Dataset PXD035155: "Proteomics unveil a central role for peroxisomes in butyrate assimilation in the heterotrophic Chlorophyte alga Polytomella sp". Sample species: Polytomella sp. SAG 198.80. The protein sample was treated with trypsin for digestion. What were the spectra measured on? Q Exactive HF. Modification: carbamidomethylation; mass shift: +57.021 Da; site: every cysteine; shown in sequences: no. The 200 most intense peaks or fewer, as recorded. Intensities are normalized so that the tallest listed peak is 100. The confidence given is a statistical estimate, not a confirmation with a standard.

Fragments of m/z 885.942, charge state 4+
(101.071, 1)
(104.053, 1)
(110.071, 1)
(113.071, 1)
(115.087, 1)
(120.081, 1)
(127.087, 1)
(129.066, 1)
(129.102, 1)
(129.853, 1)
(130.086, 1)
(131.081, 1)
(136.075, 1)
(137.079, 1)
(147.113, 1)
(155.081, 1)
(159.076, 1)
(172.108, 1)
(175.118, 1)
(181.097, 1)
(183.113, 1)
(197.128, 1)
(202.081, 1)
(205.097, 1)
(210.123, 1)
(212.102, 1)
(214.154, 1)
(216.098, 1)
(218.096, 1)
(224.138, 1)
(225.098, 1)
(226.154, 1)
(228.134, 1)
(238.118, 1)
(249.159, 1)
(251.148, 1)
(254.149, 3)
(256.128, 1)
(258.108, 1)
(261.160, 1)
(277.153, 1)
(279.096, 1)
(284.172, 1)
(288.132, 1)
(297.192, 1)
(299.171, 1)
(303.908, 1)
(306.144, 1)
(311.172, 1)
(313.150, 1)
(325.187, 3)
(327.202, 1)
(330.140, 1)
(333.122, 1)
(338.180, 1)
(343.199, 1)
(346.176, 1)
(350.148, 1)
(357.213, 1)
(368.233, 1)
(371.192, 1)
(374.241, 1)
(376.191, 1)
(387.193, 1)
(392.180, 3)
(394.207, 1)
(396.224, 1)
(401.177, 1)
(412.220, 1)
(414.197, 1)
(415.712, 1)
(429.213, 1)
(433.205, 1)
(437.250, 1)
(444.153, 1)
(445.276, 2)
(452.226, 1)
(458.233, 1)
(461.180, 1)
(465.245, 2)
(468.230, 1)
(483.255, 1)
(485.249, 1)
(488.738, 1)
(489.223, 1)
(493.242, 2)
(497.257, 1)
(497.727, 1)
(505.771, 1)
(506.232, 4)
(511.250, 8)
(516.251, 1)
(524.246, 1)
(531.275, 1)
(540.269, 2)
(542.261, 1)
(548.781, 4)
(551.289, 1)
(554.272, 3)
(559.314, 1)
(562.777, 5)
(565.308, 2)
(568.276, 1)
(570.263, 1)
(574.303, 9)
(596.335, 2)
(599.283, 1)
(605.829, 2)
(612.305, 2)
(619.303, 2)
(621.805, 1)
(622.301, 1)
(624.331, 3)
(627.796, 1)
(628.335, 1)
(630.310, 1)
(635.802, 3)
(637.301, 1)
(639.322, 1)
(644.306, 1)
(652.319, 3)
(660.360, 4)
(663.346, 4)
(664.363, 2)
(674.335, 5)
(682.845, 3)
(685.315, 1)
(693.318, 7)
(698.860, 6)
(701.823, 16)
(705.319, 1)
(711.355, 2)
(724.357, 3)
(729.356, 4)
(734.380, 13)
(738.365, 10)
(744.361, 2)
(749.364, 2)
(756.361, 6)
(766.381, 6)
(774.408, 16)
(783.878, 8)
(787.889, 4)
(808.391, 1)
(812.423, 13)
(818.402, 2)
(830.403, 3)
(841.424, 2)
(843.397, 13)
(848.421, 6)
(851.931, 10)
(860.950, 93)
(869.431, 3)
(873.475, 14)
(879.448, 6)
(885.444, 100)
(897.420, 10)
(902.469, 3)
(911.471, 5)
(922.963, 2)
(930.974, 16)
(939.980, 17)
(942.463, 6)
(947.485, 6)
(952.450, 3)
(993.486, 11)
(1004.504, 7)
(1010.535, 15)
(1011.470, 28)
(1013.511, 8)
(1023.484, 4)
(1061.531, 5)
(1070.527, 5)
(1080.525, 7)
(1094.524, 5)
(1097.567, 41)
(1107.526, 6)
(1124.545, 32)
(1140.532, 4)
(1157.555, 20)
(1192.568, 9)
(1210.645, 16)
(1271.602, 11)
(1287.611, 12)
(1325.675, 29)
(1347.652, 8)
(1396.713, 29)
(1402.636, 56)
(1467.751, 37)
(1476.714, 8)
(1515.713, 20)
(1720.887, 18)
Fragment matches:
147.113 y1+ +K
374.241 y3+ +QV
445.276 y4+ +A
559.314 y5+ +N
660.360 y6+ +T
774.408 y7+ +N
873.475 y8+ +V
1010.535 y9+ +H
505.771 y9++
1097.567 y10+ +S
1210.645 y11+ +I
605.829 y11++
1325.675 y12+ +D
663.346 y12++
1396.713 y13+ +A
698.860 y13++
1467.751 y14+ +A
734.380 y14++
812.423 y16++ +GV
1720.887 y17+ +P
860.950 y17++
574.303 y17+++
911.471 y18++ +T
939.980 y19++ +G
1013.511 y20++ +F
333.122 b3+ +MNS
461.180 b4+ +Q
897.420 b8+
1011.470 b9+ +N
506.232 b9++
1124.545 b10+ +L
562.777 b10++
1287.611 b11+ +Y
644.306 b11++
1402.636 b12+ +D
701.823 b12++
1515.713 b13+ +L
129.102 y1-H2O+
130.086 y1-NH3+
357.213 y3-NH3+
497.257 y9-NH3++
902.469 y18-H2O++
930.974 y19-H2O++
1004.504 y20-H2O++
444.153 b4-NH3+
497.727 b9-NH3++
1107.526 b10-NH3+
635.802 b11-NH3++
749.364 b13-H2O++
218.096 a2+
869.431 a8+
127.087 internal PG-CO
131.081 internal GT-CO
155.081 internal PG
159.076 internal GT
202.081 internal NS
205.097 internal FG
216.098 internal SQ
225.098 internal SH
228.134 internal QV
238.118 internal GTP-H2O
249.159 internal LY-CO
251.148 internal HL
254.149 internal PGV
256.128 internal GTP
258.108 internal AAD
261.160 internal LF
277.153 internal LY
279.096 internal YD
288.132 internal FGT-H2O
299.171 internal AQV
306.144 internal FGT
313.150 internal GTPG
325.187 internal PGVA
330.140 internal NSQ
338.180 internal SHL
371.192 internal AADI
392.180 internal LYD
396.224 internal PGVAA
401.177 internal NTNA
433.205 internal DLFG
437.250 internal VSHL
452.226 internal QVSH
511.250 internal PGVAAD
101.071 immonium Q
104.053 immonium M
110.071 immonium H
120.081 immonium F
136.075 immonium Y
137.079 immonium Y isotope
ID: MNSQVSHLNLYDLFGTPGVAADISHVNTNAQVK [99%]
Mods: none; Chemical formula: C154H242N44O50S; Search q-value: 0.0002; Source protein: Malate dehydrogenase (PPAR00522_LOCUS17819, A0A6U0Y689); Observed mass: 3539.739 Da